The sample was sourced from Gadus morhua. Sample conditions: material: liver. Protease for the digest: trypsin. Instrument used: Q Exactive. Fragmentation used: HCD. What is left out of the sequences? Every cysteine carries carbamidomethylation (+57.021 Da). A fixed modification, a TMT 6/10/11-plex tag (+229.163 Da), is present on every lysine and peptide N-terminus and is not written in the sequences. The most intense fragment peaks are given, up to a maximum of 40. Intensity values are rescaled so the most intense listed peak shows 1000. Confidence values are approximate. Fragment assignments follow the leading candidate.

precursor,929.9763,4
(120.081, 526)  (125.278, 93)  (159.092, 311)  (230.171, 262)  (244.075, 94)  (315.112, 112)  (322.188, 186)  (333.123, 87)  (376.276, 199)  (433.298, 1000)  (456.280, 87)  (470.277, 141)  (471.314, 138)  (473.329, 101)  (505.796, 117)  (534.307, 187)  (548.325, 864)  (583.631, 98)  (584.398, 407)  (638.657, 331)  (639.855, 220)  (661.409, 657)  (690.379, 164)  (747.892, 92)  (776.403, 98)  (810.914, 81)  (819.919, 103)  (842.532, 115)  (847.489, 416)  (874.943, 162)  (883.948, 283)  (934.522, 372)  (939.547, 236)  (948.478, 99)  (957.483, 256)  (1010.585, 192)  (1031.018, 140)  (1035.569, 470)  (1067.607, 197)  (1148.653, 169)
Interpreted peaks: 376.28 y(1)+ +K; 433.30 y(2)+ +G; 548.33 y(3)+ +D; 661.41 y(4)+ +L; 847.49 y(5)+ +W; 934.52 y(6)+ +S; 1035.57 y(7)+ +T; 1148.65 y(8)+ +I; 471.31 b(3)+ +AGI; 584.40 b(4)+ +L; 939.55 b(8)-CH4SO+; 1010.59 b(9)-CH4SO+; 1067.61 b(10)-CH4SO+; 333.12 int M[Oxidation]AN; 120.08 imm. F; 159.09 imm. W; 230.17 whole tag
Suggested sequence: AGILSM[Oxidation]ANAGPNTNGSQFFICTAITSWLDGK
Reliability: 0.90
Mods: oxidation on M6; Formula: C158[13C]8H260N40[15N]2O50S2; Calculated mass: 3715.8744 Da; Precursor error: +0.5 ppm; From protein: Peptidyl-prolyl cis-trans isomerase (LOC115545253, A0A8C4ZFZ2); Observed mass: 3715.876 Da